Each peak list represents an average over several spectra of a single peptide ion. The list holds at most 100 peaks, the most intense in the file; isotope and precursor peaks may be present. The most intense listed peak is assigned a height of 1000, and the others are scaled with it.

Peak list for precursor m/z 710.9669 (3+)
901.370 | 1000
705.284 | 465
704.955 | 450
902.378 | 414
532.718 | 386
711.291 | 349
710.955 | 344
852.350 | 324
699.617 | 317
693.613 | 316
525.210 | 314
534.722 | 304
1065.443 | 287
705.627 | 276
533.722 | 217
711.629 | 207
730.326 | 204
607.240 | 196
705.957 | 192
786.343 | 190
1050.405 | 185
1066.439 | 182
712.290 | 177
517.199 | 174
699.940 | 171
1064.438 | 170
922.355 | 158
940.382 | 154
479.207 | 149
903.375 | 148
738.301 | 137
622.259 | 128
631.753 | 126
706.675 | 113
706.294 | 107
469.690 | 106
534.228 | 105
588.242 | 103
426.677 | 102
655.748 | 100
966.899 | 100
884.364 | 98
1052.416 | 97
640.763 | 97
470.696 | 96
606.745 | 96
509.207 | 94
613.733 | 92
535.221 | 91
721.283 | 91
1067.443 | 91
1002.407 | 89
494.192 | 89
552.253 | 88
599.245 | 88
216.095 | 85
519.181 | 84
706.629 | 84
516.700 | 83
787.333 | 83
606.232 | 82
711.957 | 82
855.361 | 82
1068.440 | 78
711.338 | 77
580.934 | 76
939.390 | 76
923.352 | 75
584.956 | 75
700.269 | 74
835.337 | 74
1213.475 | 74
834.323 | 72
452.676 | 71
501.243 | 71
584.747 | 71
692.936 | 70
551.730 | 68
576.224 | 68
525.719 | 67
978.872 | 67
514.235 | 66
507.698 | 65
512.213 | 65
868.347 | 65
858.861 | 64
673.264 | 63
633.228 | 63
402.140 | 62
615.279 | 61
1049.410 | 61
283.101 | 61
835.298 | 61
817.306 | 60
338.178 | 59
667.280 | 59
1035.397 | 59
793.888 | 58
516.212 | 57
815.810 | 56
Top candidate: QASQHDANSQYN[Deamidated]GNNYYR
Posterior probability: 85%
Other contenders: QASQHDANSQYNGN[Deamidated]NYYR 10%
Same sequence; the site is what is uncertain.
Mods: deamidation on N12 | Elemental formula: C88H123N29O34 | Matched intensity: 55% | Bond coverage: 13 of 17 | Stretches of unproven order: Q1-Q4, G13-N14
Ions assigned for the first candidate:
338.178: y2+
501.243: y3+
615.279: y4+
786.343: y6+
901.370: y7+
1064.438: y8+
532.718: y8++
858.861: y14++
552.253: b5+
667.280: b6+
738.301: b7+
852.350: b8+
426.677: b8++
939.390: b9+
673.264: b12++
815.810: b15++
978.872: b17++
884.364: y7-NH3+
588.242: y9-NH3++
631.753: y10-NH3++
721.283: b7-NH3+
834.323: b8-H2O+
835.337: b8-NH3+
922.355: b9-NH3+
1049.410: b10-H2O+
1050.405: b10-NH3+
525.210: b10-H2O++
525.719: b10-NH3++
1213.475: b11-NH3+
606.745: b11-H2O++
607.240: b11-NH3++
704.955: precursor-H2O+++
710.955: precursor+++
216.095: int(SQ)
705.284: precursor-H2O+++ isotope
705.627: precursor-H2O+++ 2nd isotope
705.957: precursor-H2O+++ 3rd isotope
711.291: precursor+++ isotope
711.629: precursor+++ 2nd isotope
711.957: precursor+++ 3rd isotope
902.378: y7+ isotope
903.375: y7+ 2nd isotope
923.352: b9-NH3+ isotope

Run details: Sampled organism(s): Zea mays. Fragmentation: CID.